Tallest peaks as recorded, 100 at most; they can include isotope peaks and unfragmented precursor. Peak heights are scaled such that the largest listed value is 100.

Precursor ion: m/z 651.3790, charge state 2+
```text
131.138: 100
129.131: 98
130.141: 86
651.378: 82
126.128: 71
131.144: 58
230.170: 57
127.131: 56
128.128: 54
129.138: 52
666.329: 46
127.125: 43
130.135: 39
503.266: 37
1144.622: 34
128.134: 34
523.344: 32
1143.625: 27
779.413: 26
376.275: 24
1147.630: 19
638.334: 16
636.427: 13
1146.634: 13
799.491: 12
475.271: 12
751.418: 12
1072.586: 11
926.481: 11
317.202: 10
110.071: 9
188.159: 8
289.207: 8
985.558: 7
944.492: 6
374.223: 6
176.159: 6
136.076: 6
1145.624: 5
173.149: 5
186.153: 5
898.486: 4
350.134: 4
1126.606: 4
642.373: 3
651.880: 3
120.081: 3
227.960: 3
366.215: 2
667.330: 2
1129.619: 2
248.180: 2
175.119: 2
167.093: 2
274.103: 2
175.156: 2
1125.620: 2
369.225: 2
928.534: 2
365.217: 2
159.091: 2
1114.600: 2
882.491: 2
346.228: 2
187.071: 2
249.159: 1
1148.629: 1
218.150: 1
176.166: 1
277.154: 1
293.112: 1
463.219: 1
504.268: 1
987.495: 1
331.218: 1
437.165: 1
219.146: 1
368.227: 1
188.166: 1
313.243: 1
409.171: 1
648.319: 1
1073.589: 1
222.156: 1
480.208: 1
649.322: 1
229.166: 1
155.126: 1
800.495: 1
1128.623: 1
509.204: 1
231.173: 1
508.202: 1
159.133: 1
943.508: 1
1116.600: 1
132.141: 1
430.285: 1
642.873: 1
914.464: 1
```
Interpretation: (tmt)-SGEYIFK(tmt)
Probability correct: 0.99
Other possibilities: nothing close
Modified residues: a TMT 6/10/11-plex tag on the N-terminus and a TMT 6/10/11-plex tag on K7; Elemental formula: C56[13C]8H98N10[15N]2O16; Calculated mass: 1300.7433 Da; Error: +0.1 ppm; Backbone bonds with an ion: 6 of 6
Peak identities: imm. F = 120.081 | reporter ion = 126.128 | reporter ion = 127.125 | reporter ion = 127.131 | reporter ion = 128.128 | reporter ion = 128.134 | reporter ion = 129.131 | reporter ion = 129.138 | reporter ion = 130.135 | reporter ion = 130.141 | reporter ion = 131.138 | reporter ion = 131.144 | reporter ion isotope = 132.141 | imm. Y = 136.076 | internal GE = 187.071 | tag ion = 230.170 | tag ion isotope = 231.173 | internal YI-CO = 249.159 | internal YI = 277.154 | a1 = 289.207 | internal EY = 293.112 | b1 = 317.202 | a2 = 346.228 | internal GEY = 350.134 | b2 = 374.223 | y1 = 376.275 | internal GEYI = 463.219 | a3 = 475.271 | b3 = 503.266 | b3 isotope = 504.268 | y2 = 523.344 | y3 = 636.427 | a4 = 638.334 | precursor-H2O^2+ = 642.373 | precursor-H2O^2+ isotope = 642.873 | b4-H2O = 648.319 | precursor^2+ = 651.378 | precursor^2+ isotope = 651.880 | b4 = 666.329 | b4 isotope = 667.330 | a5 = 751.418 | b5 = 779.413 | y4 = 799.491 | y4 isotope = 800.495 | a6 = 898.486 | b6 = 926.481 | y5 = 928.534 | y6 = 985.558

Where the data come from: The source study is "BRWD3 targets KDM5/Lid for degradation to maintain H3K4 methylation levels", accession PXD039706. Species: Drosophila melanogaster. Recorded for this sample: material: embryos; time: 18-24 h after egg laying; extract: anti-HA immunoprecipitation; mixed conditions: BRWD3-HA IP and Oregon-R control IP, 3 replicates each. The protease here was trypsin. Acquisition: HCD on Orbitrap Fusion.